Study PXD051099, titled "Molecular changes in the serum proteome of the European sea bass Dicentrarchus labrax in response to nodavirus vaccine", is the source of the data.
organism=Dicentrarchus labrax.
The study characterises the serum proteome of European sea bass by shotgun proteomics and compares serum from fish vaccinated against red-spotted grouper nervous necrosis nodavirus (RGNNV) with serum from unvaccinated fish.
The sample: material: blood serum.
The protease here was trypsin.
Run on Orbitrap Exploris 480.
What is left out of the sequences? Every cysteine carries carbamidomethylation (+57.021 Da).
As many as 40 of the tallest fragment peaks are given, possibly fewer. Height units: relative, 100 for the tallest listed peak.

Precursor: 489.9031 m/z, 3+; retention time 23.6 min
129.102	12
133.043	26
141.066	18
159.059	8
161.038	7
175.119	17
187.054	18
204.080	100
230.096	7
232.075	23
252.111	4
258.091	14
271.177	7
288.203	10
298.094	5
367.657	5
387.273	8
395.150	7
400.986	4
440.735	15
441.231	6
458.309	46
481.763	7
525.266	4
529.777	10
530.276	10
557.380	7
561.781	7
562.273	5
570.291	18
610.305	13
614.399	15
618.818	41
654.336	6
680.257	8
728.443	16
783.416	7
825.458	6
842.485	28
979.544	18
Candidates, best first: {"CAPCHNNGVAVLR": 0.99}
Molecular formula: C59H98N22O18S2
Precursor error: +0.3 ppm
Matched intensity: 77%
Backbone bonds with an ion: 12 of 12
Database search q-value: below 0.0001
Residues the ladder does not order: none
Ion assignments:
* 133.043 = a(1)
* 175.119 = y(1)
* 204.080 = a(2)
* 230.096 = internal-PC-CO
* 232.075 = b(2)
* 252.111 = internal-HN
* 258.091 = internal-PC
* 271.177 = y(2)-NH3
* 288.203 = y(2)
* 387.273 = y(3)
* 395.150 = internal-PCH
* 458.309 = y(4)
* 481.763 = y(9)-NH3^2
* 557.380 = y(5)
* 561.781 = y(10)-NH3^2
* 570.291 = y(10)^2
* 610.305 = y(11)-NH3^2
* 614.399 = y(6)
* 618.818 = y(11)^2
* 654.336 = y(12)^2
* 680.257 = internal-PCHNNG
* 728.443 = y(7)
* 825.458 = y(8)-NH3
* 842.485 = y(8)
* 979.544 = y(9)